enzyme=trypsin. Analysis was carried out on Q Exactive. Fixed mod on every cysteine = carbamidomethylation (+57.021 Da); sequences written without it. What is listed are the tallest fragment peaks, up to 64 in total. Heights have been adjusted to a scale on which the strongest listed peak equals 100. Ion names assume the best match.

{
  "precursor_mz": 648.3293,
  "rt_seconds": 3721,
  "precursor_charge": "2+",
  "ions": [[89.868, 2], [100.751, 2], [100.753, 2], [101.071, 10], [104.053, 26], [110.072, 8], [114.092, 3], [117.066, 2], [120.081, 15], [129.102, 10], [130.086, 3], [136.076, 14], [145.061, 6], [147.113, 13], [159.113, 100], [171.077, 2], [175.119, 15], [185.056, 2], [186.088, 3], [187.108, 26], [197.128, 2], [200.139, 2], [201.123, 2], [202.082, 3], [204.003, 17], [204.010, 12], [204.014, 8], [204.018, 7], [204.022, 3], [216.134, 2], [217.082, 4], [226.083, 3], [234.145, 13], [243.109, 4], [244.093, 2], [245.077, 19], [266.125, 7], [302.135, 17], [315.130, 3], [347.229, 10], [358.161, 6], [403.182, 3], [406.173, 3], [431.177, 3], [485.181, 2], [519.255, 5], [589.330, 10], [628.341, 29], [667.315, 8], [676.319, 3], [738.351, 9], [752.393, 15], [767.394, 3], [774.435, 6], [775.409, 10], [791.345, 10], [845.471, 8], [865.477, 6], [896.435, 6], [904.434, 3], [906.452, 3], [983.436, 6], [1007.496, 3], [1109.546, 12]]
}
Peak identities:
mz,ion
101.071,immonium Q
129.102,y_1-H2O
130.086,y_1-NH3
136.076,immonium Y
147.113,y_1
159.113,a_2
187.108,b_2
201.123,internal-LS
216.134,y_2-H2O
217.082,internal-DE-CO
234.145,y_2
243.109,internal-NQ
245.077,internal-DE
302.135,b_3
347.229,y_3
358.161,internal-DEI
403.182,a_4
406.173,internal-YNQ
431.177,b_4
519.255,internal-IYNQ
589.330,y_5
752.393,y_6
865.477,y_7
1109.546,y_9
Best candidate: SVDEIYNQLSK
Confidence in the match: 0.99
Formula: C56H90N14O21 | Theoretical neutral mass: 1294.6405 Da | Precursor error: +2.7 ppm | Matched intensity: 54% | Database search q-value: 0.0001 | Precursor neutral mass: 1294.644 Da